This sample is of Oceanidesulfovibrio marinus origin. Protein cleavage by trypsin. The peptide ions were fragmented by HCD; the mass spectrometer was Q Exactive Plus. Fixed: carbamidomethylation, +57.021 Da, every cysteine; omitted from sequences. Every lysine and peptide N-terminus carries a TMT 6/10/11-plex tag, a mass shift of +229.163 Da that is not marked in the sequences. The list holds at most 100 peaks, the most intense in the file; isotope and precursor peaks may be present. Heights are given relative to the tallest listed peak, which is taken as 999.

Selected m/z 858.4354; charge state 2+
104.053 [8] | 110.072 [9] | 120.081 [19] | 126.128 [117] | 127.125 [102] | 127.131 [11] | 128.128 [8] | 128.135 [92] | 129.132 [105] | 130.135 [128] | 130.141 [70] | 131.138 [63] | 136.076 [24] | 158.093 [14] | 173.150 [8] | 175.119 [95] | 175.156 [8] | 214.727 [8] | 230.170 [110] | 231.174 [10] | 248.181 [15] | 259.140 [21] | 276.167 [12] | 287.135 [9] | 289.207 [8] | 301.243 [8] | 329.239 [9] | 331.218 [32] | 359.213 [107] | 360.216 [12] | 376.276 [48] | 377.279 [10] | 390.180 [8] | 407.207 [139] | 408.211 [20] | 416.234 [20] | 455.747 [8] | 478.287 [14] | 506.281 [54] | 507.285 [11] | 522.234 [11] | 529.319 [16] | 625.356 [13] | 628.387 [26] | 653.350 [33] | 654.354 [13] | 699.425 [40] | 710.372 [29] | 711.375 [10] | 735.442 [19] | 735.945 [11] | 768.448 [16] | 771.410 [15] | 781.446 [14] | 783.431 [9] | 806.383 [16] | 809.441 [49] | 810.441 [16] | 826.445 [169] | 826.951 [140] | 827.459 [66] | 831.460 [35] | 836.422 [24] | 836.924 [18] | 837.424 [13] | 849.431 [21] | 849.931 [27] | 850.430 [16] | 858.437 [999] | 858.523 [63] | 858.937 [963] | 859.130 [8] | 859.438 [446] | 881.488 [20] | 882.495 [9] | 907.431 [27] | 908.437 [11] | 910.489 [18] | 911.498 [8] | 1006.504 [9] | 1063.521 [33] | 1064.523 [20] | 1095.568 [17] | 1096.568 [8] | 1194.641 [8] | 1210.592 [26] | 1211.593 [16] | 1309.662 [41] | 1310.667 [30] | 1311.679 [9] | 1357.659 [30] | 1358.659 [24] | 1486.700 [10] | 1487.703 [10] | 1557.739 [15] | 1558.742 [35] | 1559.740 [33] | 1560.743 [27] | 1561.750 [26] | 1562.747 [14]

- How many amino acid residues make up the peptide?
  Peptide length = 13 residues.

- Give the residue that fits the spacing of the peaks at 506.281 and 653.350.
  The step is 147.069; phenylalanine (F) has residue mass 147.068 and matches it.

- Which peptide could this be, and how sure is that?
  EFFGVTGQVDMTR (prob. 99%)

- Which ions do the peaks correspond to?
  104.05 M immonium
120.08 F immonium
126.13 tag reporter
127.13 tag reporter
127.13 tag reporter
128.13 tag reporter
128.14 tag reporter
129.13 tag reporter
130.14 tag reporter
130.14 tag reporter
131.14 tag reporter
158.09 y_1-NH3
175.12 y_1
230.17 intact tag
231.17 intact tag iso1
259.14 y_2-NH3
276.17 y_2
287.14 int(TGQ)
331.22 a_1
359.21 b_1
360.22 b_1 iso1
390.18 y_3-NH3
407.21 y_3
408.21 y_3 iso1
478.29 a_2
506.28 b_2
507.29 b_2 iso1
522.23 y_4
625.36 a_3
653.35 b_3
654.35 b_3 iso1
710.37 b_4
711.38 b_4 iso1
781.45 a_5
806.38 y_7
809.44 b_5
810.44 b_5 iso1
849.43 precursor-H2O(2+)
849.93 precursor-H2O(2+) iso1
850.43 precursor-H2O(2+) iso2
858.44 precursor(2+)
858.94 precursor(2+) iso1
859.44 precursor(2+) iso2
882.50 a_6
907.43 y_8
908.44 y_8 iso1
910.49 b_6
911.50 b_6 iso1
1006.50 y_9
1063.52 y_10
1064.52 y_10 iso1
1095.57 b_8
1096.57 b_8 iso1
1194.64 b_9
1210.59 y_11
1211.59 y_11 iso1
1309.66 b_10
1310.67 b_10 iso1
1311.68 b_10 iso2
1357.66 y_12
1358.66 y_12 iso1